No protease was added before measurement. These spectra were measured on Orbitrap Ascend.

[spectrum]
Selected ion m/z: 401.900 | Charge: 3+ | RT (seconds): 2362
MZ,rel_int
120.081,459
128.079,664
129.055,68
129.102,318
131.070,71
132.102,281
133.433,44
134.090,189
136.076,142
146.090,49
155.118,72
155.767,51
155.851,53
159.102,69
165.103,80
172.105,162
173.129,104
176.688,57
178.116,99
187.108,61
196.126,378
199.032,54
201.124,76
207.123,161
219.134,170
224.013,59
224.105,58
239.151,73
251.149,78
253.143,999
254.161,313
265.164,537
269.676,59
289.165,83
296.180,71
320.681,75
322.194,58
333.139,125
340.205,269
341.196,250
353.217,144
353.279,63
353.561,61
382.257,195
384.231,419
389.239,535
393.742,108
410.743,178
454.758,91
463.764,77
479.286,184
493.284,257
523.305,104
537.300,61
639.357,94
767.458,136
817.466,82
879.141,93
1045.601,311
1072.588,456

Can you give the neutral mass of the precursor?
1202.678 Da, i.e. (m/z − 1.00728) × 3.

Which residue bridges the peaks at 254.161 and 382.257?
The difference is 128.096, which corresponds to lysine (K), residue mass 128.095.

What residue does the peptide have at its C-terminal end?
Leucine or isoleucine, written L/I.

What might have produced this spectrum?
RPKQEKAFSL
Posterior probability: 99%
Next best: n/a

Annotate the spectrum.
132.102 [y1]; 219.134 [y2]; 254.161 [b2]; 382.257 [b3]; 639.357 [b5]; 767.458 [b6]; 384.231 [b6(2+)]; 493.284 [b8(2+)]; 1072.588 [b9]; 201.124 [y2-18]; 410.743 [b7-18(2+)]; 120.081 [immonium F]

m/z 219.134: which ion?
The m/z 219.134 peak is y2, meaning the last 2 residues (SL), charge 1+.

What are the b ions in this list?
b2, b3, b5, b6, b8 and b9.

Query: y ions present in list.
y1 and y2.

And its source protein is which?
Protein LYRIC (MTDH, Q86UE4), residues 481 to 490.